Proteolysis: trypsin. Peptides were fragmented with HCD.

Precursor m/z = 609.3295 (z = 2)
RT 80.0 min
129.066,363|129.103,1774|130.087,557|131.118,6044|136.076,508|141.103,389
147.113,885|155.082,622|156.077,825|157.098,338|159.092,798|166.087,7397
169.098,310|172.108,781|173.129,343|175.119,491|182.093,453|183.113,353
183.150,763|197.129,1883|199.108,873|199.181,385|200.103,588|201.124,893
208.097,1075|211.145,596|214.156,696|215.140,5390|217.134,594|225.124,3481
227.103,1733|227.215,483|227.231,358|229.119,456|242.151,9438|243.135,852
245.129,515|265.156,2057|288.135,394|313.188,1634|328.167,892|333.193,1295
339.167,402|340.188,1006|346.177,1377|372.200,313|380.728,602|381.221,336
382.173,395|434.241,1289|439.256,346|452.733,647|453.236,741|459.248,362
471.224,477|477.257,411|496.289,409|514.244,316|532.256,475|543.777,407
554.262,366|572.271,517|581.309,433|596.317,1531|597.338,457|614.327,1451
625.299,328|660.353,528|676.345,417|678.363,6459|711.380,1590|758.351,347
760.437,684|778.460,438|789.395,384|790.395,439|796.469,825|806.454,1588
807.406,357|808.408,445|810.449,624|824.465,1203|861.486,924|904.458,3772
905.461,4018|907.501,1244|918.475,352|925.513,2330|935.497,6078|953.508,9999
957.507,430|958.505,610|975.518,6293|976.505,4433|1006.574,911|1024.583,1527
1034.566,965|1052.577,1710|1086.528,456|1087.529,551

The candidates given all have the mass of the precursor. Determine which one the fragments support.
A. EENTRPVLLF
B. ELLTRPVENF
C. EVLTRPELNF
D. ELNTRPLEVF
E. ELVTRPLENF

ELNTRPLEVF, labeled D. Ion matches (b and y): 2 for A, 4 for B, 3 for C, 11 for D and 4 for E.

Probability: 99%
Ions assigned:
953.508	b(8)
166.087	y(1)
935.497	b(8)-H2O
215.140	a(2)
225.124	b(2)-H2O
925.513	a(8)
265.156	y(2)
1052.577	b(9)
711.380	b(6)
806.454	b(7)-H2O
596.317	b(5)-H2O
1024.583	a(9)
614.327	b(5)
824.465	b(7)
340.188	internal PLE
1034.566	b(9)-H2O
861.486	y(7)
201.124	internal EV-CO
243.135	b(2)
796.469	a(7)
183.150	internal PL-CO
760.437	y(6)
958.505	y(8)-NH3
211.145	internal PL
229.119	internal EV
477.257	b(8)++
496.289	internal RPLE
339.167	b(3)-H2O
439.256	internal PLEV
372.200	internal NTR